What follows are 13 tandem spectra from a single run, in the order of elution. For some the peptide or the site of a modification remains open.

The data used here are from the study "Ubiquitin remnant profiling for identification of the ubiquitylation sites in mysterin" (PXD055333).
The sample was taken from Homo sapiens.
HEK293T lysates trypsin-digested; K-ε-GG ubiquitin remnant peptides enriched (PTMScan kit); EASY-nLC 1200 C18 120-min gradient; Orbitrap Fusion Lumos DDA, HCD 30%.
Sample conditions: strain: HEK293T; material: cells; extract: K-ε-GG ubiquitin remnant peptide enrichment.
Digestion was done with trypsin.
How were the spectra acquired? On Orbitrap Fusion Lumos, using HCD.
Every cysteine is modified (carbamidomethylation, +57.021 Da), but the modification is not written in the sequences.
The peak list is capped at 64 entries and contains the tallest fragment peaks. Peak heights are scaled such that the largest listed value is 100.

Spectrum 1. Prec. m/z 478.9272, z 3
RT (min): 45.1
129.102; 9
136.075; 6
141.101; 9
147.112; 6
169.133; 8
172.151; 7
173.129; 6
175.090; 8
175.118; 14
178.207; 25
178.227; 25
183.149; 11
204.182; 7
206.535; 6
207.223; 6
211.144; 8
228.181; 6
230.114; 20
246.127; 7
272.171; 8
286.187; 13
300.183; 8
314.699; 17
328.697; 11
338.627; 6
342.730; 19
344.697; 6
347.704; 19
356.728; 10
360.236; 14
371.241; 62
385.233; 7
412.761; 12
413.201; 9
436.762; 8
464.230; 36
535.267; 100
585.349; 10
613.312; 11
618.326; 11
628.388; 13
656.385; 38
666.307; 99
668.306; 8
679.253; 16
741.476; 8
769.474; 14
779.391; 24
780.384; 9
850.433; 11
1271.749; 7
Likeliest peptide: RVSK[GG]ALMASMAR
How sure: almost certain
Mass error: +0.2 ppm
Residues whose order the peaks leave open: R1-K4, S9-A11
Fragment ions: 535.27 [y5], 666.31 [y6], 656.39 [b5], 464.23 [y4], 779.39 [y7], 769.47 [b6], 175.12 [y1], 628.39 [a5], 328.70 [b5++], 850.43 [y8], 585.35 [b4], 741.48 [a6], 228.18 [a2]

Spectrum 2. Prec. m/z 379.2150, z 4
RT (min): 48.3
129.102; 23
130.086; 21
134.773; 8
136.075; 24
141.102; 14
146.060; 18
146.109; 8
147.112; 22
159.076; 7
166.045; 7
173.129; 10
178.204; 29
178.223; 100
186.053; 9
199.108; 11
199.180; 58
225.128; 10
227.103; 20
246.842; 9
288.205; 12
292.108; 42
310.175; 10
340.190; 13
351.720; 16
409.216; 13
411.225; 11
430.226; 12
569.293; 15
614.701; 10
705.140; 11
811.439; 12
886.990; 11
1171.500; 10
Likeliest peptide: LLPELHK[GG]TGTYK
How sure: highly likely
Mass error: +0.6 ppm
Residues whose order the peaks leave open: L1-H6, T8-G9
Fragment ions: 199.18 [a2], 136.08 [Y immonium], 129.10 [y1-H2O], 147.11 [y1], 130.09 [y1-NH3], 569.29 [y5], 811.44 [y6], 411.23 [y3], 310.18 [y2]

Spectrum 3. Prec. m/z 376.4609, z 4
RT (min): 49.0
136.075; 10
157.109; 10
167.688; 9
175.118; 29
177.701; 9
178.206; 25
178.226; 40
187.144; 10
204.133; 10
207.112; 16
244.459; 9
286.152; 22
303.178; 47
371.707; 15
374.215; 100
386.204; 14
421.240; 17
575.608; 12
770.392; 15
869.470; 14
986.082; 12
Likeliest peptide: FSGK[GG]HVVFIAQR
How sure: highly likely
Mass error: -0.6 ppm
Residues whose order the peaks leave open: F1-V6, F8-I9
Fragment ions: 374.22 [y3], 303.18 [y2], 175.12 [y1], 286.15 [y2-NH3], 207.11 [a2], 770.39 [b6], 869.47 [b7], 157.11 [y1-H2O]

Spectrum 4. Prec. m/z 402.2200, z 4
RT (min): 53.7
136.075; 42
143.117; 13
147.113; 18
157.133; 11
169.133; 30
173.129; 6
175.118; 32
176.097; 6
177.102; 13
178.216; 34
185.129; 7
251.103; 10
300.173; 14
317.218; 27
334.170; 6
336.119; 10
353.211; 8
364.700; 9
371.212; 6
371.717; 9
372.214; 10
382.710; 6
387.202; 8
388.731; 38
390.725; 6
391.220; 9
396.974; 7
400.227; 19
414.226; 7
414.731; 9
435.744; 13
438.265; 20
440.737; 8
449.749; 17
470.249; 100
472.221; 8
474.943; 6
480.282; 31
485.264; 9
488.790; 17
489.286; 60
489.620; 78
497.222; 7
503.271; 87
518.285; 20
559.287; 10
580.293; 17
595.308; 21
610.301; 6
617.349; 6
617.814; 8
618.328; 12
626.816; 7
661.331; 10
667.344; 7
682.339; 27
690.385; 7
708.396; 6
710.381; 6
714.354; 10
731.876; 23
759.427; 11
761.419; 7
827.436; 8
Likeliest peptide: ERGEK[GG]LALDYGIK
How sure: about even
Other candidates: ERGEK[GG]LAIDYGIK [about even]
Fragment ions under the best match: 136.08 [Y immonium], 480.28 [y4], 317.22 [y3], 595.31 [y5], 147.11 [y1], 449.75 [b7++], 714.35 [b5], 827.44 [b6], 472.22 [b4], 440.74 [b7-H2O++], 761.42 [y7-H2O], 690.39 [y6-H2O], 414.23 [b6++], 708.40 [y6]

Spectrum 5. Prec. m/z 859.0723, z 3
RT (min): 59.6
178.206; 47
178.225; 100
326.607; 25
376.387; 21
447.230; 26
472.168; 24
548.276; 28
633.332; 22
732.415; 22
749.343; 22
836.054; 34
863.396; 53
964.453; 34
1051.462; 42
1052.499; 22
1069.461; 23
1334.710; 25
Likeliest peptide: VSGFK[GG]VYSLGEENSTNNSTGQSR
How sure: highly likely
Mass error: +0.2 ppm
Residues whose order the peaks leave open: V1-K5, Y7-N13, N17-S18, G20-R23
Fragment ions: 863.40 [y8], 1051.46 [y10], 964.45 [y9], 548.28 [y5], 447.23 [y4], 732.42 [b6], 749.34 [y7], 633.33 [b5]

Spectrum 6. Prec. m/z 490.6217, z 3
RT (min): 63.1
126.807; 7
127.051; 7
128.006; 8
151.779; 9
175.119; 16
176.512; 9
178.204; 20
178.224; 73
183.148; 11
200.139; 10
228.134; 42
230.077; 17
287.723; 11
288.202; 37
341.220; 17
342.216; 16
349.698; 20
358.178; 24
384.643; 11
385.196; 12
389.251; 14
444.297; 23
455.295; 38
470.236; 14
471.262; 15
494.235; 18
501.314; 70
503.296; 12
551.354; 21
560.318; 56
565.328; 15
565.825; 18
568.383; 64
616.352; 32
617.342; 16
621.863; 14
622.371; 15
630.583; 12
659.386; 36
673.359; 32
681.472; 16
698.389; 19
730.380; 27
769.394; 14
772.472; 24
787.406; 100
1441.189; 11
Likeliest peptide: VQIPIM[Oxidation]LVGNK[GG]K
How sure: about even
Other candidates: VQIPIM[Oxidation]LVGNKK[GG] [about even]
Fragment ions under the best match: 560.32 [y4], 228.13 [b2], 659.39 [y5], 358.18 [internal PIM[Oxidation]], 772.47 [y6], 551.35 [b5], 698.39 [b6], 565.83 [y9++ isotope], 341.22 [b3], 565.33 [y9++], 471.26 [internal IPIM[Oxidation]], 621.86 [y10++], 389.25 [y2], 503.30 [y3], 200.14 [a2]

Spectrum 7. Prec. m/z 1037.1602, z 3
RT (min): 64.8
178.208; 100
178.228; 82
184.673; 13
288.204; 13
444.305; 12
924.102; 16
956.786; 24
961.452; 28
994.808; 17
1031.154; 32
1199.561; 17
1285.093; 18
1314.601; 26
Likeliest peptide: EIVAQHTK[GG]EWSEMINTHSAEEQEIR
How sure: about even
Fragment ions: 1031.15 [precursor-H2O+++], 961.45 [y8], 1285.09 [y20++], 1199.56 [y10], 288.20 [y2]

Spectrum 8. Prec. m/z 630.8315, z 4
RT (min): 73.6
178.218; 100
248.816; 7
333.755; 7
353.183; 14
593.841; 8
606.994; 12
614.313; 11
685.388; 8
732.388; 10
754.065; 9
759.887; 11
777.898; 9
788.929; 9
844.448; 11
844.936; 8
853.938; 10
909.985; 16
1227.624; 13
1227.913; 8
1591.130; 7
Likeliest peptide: ELQLSMLEIVHPGQVEK[GG]HYR
How sure: about even
Fragment ions: 909.99 [y14++], 353.18 [b3-H2O], 1227.62 [y9], 606.99 [y14+++], 614.31 [y9++], 844.45 [y13-H2O++], 732.39 [y11++], 788.93 [y12++], 844.94 [y13-NH3++]

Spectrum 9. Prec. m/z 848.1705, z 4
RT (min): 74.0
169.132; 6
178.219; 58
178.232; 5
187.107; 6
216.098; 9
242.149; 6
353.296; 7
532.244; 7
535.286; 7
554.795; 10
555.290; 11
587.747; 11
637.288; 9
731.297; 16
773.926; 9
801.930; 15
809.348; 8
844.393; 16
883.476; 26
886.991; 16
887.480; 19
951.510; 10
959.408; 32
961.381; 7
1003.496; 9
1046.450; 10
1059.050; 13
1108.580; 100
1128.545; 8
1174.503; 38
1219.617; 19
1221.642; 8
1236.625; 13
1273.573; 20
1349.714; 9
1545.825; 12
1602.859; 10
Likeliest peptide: TREDNDLDSQVSQEGLGPVLQPQPK[GG]SYFK
How sure: almost certain
Mass error: -0.2 ppm
Residues whose order the peaks leave open: T1-D6, S12-Q13, G15-L16, P18-V19, P22-Q23, P24-K29
Fragment ions: 1108.58 [y8], 1174.50 [b10], 959.41 [b8], 883.48 [y6], 1273.57 [b11], 1219.62 [y9-NH3], 886.99 [y15++], 844.39 [b7], 731.30 [b6], 801.93 [y13++], 1059.05 [y18++], 1236.63 [y9], 1545.83 [y12], 555.29 [internal QPK[GG]S], 587.75 [b10++], 554.80 [y8++], 1602.86 [y13], 951.51 [y16++], 1046.45 [b9], 216.10 [internal SQ], 1349.71 [y10], 637.29 [b11++], 809.35 [b14++], 187.11 [internal VS], 242.15 [internal LQ]

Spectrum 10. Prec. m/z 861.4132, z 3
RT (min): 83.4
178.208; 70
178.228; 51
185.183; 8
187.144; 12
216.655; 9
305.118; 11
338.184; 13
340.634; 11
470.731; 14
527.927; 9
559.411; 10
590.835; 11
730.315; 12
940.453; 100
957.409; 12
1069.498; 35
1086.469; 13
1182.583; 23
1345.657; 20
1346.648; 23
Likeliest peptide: LTGTAIDCYK[GG]YLEPLYNDYR
How sure: highly likely
Mass error: +0.7 ppm
Residues whose order the peaks leave open: L1-K10, P14-L15, Y16-D18, Y19-R20
Fragment ions: 940.45 [y7], 1069.50 [y8], 1182.58 [y9], 1345.66 [y10], 470.73 [y7++], 338.18 [y2], 730.32 [y5], 187.14 [a2]

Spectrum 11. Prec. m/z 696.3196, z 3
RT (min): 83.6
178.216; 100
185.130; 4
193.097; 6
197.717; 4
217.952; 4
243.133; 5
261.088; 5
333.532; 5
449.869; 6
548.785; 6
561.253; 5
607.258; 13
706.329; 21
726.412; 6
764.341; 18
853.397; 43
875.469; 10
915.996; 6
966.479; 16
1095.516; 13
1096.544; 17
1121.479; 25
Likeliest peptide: K[GG]FMQDPMEIFVDDETK
How sure: highly likely
Mass error: -0.8 ppm
Residues whose order the peaks leave open: K1-D5, P6-M7, D12-K16
Fragment ions: 853.40 [y7], 1121.48 [b8], 706.33 [y6], 764.34 [b5], 966.48 [y8], 1095.52 [y9], 607.26 [y5], 243.13 [internal EI]

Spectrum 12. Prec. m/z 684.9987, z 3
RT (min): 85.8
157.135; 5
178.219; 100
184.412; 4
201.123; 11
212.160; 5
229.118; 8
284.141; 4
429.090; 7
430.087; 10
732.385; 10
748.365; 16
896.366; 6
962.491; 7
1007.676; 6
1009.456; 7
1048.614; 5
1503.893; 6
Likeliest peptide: DIITDPFK[GG]LAEESDSMK
How sure: highly likely
Mass error: +1.0 ppm
Residues whose order the peaks leave open: D1-I2, I3-D5, P6-K8, A10-K17
Fragment ions: 748.37 [y12++], 201.12 [a2], 229.12 [b2], 1009.46 [y9], 896.37 [y8]

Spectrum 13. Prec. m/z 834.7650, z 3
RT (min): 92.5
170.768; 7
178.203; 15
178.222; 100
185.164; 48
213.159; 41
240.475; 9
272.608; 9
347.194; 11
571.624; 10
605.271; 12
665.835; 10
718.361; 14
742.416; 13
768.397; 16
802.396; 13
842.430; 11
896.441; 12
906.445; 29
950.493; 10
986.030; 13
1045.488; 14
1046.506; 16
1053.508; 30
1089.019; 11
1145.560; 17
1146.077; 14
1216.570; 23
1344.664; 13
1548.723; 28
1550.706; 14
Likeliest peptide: VLLSADLK[GG]GFQYFSTLEEAEK
How sure: almost certain
Mass error: +1.7 ppm
Residues whose order the peaks leave open: V1-L2, A5-K8, G9-Q11, A19-K21
Fragment ions: 185.16 [a2], 213.16 [b2], 1053.51 [y9], 906.45 [y8], 1548.72 [y13], 1216.57 [y10], 1145.56 [y19++], 1045.49 [y17++], 718.36 [y6], 605.27 [y5], 347.19 [y3], 1089.02 [y18++], 842.43 [b14++]